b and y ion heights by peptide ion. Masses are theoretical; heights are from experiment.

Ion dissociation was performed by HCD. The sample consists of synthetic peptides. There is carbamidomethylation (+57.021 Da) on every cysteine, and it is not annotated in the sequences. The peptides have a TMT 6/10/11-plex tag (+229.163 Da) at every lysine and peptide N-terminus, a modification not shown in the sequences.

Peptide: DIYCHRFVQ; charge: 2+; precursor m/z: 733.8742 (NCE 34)
147.076 30 y1
246.145 5 y2
345.197 100 b1
458.281 23 b2
459.721 6 b5++
537.771 34 b6++
549.314 6 y4
611.305 25 b7++
621.345 22 b3
660.840 24 b8++
686.373 13 y5
781.375 25 b4
846.404 12 y6
918.434 10 b5
1009.467 16 y7
1122.551 26 y8

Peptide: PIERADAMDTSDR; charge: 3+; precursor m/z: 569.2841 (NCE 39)
175.119 100 y1
290.146 4 y2
363.229 15 b4++
377.178 6 y3
398.748 2 b5++
440.307 21 b2
456.261 81 b6++
478.226 63 y4
491.780 10 b7++
557.300 11 b8++
593.253 19 y5
614.813 61 b9++
633.773 2 y11++
665.337 7 b10++
690.315 2 y12++
708.853 4 b11++
724.293 11 y6
766.367 27 b12++
795.330 27 y7
910.357 6 y8
981.394 5 y9

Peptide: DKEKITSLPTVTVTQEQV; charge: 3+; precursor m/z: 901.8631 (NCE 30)
118.086 3 y1
246.145 20 y2
345.197 26 b1
375.187 8 y3
503.246 3 y4
594.881 5 b4++
604.294 3 y5
651.423 9 b5++
701.947 11 b6++
702.455 8 b2
745.463 30 b7++
802.005 100 b8++
831.498 3 b3
850.532 8 b9++
901.056 53 b10++
950.590 52 b11++
1001.114 61 b12++
1050.648 24 b13++
1101.172 21 b14++
1165.201 9 b15++
1229.722 12 b16++
1489.919 2 b7
1603.003 5 b8

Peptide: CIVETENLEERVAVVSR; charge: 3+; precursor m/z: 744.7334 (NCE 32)
175.119 59 y1
262.151 9 y2
361.219 12 y3
390.201 37 b1
393.751 46 y7++
458.272 100 y8++
460.288 11 y4
503.285 20 b2
522.793 4 y9++
531.325 20 y5
579.336 3 y10++
602.353 29 b3
630.393 24 y6
636.357 58 y11++
700.878 4 y12++
731.396 57 b4
751.402 46 y13++
801.903 12 b11++
815.923 10 y14++
832.444 14 b5
851.438 7 b12++
865.458 22 y15++
886.956 21 b13++
922.000 26 y16++
936.490 32 b14++
961.486 20 b6
986.025 20 b15++
1029.541 24 b16++
1075.529 13 b7
1317.656 12 b9

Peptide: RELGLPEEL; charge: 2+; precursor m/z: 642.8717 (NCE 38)
132.102 14 y1
261.145 6 y2
343.213 16 b4++
390.187 3 y3
399.755 36 b5++
448.282 40 b6++
487.240 43 y4
512.803 100 b7++
515.314 6 b2
577.324 84 b8++
628.398 3 b3
685.419 22 b4
798.503 52 b5
1024.599 14 b7
1153.641 5 b8

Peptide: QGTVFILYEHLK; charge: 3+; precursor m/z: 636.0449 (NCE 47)
120.081 67 immonium F
313.713 12 y3++
358.229 18 b1
376.276 86 y1
415.250 12 b2
459.766 1 y5++
489.360 68 y2
516.298 69 b3
615.366 100 b4
626.419 22 y3
755.461 7 y4
762.435 86 b5
875.519 26 b6
918.525 5 y5
988.603 6 b7
1031.609 2 y6

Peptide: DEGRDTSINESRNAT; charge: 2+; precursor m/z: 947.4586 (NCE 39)
345.197 69 b1
474.240 30 b2
531.261 14 b3
548.279 91 y5
609.302 12 b9++
673.823 17 b10++
687.362 16 b4
710.842 36 y13++
775.364 100 y14++
791.364 17 y7
795.389 19 b12++
802.389 36 b5
852.411 14 b13++
887.930 19 b14++
904.448 15 y8
991.480 18 y9
1092.528 56 y10
1207.555 25 y11
1346.639 20 b10

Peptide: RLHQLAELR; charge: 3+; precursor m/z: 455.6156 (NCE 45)
175.119 100 y1
193.639 20 b1++
288.203 77 y2
318.711 42 b3++
382.740 49 b4++
386.271 13 b1
417.246 7 y3
433.746 2 y7++
439.282 19 b5++
474.801 13 b6++
488.283 26 y4
499.355 5 b2
539.322 3 b7++
601.367 22 y5
636.414 10 b3
729.425 13 y6
764.473 6 b4
866.484 6 y7
979.568 3 y8

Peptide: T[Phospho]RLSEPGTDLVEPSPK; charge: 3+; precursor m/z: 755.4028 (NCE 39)
237.168 15 y2++
280.684 3 y3++
329.210 1 y4++
376.276 30 y1
411.184 2 b1
448.726 5 b5++
473.328 100 y2
525.763 1 b7++
560.361 21 y3
567.285 3 b2
633.800 35 b9++
636.356 1 y10++
657.413 56 y4
690.342 6 b10++
739.876 2 b11++
786.456 10 y5
885.524 3 y6
896.444 3 b5
998.608 1 y7

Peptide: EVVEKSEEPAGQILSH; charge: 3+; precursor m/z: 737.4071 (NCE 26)
156.077 94 y1
243.109 90 y2
356.193 24 y3
458.281 7 b2
469.277 9 y4
630.366 22 b7++
654.357 5 y6
686.392 14 b4
694.887 77 b8++
725.394 22 y7
778.932 20 b10++
807.443 23 b11++
822.447 12 y8
871.472 100 b12++
926.504 7 y15++
928.014 83 b13++
984.556 83 b14++
1028.072 68 b15++
1388.767 5 b8

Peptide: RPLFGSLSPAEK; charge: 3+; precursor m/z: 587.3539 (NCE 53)
193.639 6 b1++
298.708 9 b3++
337.208 4 y4++
372.242 8 b4++
376.276 100 y1
386.271 54 b1
400.753 21 b5++
444.269 23 b6++
483.324 6 b2
500.811 3 b7++
505.318 64 y2
544.327 2 b8++
576.355 86 y3
596.408 8 b3
673.408 28 y4
743.477 4 b4
760.440 5 y5
800.498 10 b5
887.530 14 b6
1000.614 2 b7

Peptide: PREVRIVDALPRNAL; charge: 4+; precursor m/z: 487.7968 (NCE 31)
132.102 6 y1
285.672 6 y5++
398.910 100 b8+++
422.589 17 b9+++
460.284 28 b10+++
570.336 50 y5
597.861 17 b8++
606.362 6 b14+++
633.380 22 b9++
689.922 11 b10++
754.457 22 y7

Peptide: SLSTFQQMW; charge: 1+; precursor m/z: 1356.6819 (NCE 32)
317.202 15 b1
430.286 27 b2
517.318 30 b3
618.366 47 b4
765.434 44 b5
893.493 82 b6
1021.552 100 b7
1152.592 41 b8